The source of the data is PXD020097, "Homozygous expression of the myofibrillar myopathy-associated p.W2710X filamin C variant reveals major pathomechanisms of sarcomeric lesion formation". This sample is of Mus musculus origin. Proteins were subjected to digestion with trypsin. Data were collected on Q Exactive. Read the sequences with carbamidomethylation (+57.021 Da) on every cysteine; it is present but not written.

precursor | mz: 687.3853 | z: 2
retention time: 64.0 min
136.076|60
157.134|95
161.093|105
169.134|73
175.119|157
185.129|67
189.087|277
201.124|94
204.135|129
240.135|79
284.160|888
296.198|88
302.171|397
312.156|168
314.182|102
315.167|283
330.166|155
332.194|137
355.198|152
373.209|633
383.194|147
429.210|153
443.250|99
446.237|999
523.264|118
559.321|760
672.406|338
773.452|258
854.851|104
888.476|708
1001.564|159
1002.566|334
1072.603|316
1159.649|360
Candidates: no peptide assigned
Neutral mass: 1372.756 Da